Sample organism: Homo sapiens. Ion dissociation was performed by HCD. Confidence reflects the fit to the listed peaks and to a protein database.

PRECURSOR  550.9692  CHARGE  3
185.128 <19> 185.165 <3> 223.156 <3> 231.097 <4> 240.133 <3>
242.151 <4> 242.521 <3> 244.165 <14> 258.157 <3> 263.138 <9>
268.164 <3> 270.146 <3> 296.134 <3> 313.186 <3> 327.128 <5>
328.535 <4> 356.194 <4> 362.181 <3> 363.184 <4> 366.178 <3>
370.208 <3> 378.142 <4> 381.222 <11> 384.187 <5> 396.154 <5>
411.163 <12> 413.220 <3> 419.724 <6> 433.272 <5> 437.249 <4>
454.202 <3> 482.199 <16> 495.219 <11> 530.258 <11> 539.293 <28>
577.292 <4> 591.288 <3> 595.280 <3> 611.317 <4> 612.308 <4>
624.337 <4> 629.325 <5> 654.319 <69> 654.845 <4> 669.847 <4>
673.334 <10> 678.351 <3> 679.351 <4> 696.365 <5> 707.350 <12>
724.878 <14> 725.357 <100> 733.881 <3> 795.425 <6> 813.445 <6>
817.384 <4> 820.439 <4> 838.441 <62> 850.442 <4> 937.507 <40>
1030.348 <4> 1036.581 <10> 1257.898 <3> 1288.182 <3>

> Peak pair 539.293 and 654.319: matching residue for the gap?
Delta = 115.026; match: asparagine (N) with deamidation (residue mass 115.027).

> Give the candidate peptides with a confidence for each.
ALQGGTSVVIAN[Deamidated]GTHPK (very strong, 99%)

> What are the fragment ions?
  185.128 b2
  242.151 int LQ
  244.165 y2
  296.134 int GTH
  313.186 b3
  356.194 int LQGG
  363.184 y7^2
  370.208 b4
  381.222 y3
  411.163 int N[Deamidated]GTH
  419.724 y8^2
  539.293 y5
  654.319 y6
  669.847 y14^2
  696.365 b8-H2O
  707.350 y7-H2O
  724.878 y15-H2O^2
  725.357 y7
  733.881 y15^2
  813.445 b9
  838.441 y8
  937.507 y9
  1036.581 y10

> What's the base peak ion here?
m/z 725.357 is identified as y7, representing the last 7 residues (ANGTHPK), charge 1+.

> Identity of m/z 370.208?
The peak at m/z 370.208 belongs to b4, i.e. the first 4 residues (ALQG), charge 1+.

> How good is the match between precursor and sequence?
m/z calculated: 550.9652. Resulting error: +7.3 ppm.